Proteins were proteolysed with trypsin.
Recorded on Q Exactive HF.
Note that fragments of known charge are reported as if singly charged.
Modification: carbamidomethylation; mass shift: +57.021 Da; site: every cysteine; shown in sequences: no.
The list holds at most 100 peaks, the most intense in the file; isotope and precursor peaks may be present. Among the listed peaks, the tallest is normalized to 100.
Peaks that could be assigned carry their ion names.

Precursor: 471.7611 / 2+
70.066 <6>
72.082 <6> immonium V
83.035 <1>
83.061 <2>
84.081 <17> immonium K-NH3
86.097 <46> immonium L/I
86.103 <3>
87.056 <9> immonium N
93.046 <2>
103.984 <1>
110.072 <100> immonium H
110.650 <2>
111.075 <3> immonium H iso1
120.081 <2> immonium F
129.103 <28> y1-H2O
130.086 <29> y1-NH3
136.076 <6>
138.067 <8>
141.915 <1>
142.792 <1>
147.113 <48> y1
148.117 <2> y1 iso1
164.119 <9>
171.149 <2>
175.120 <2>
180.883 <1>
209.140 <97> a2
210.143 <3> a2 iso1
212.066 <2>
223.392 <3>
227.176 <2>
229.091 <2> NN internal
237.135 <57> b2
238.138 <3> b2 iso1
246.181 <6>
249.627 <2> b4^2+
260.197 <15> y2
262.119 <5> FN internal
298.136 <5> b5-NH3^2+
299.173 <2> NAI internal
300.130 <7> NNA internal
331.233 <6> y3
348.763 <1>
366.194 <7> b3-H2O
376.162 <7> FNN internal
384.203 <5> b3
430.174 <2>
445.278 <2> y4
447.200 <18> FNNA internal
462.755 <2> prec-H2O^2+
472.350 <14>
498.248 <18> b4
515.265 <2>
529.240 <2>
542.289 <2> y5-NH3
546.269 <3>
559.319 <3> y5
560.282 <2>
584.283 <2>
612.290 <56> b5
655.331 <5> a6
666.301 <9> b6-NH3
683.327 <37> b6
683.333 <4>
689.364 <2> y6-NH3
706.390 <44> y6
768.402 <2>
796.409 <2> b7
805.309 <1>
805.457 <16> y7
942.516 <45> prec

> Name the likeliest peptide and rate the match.
HVFNNAIK (confident)

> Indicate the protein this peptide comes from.
ATP-dependent RNA helicase DOB1 (BJF96_g3877, A0AA44WN79), residues 464 to 471 (shared; other genes: 1).

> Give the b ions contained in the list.
b2, b3, b4, b5, b6 and b7.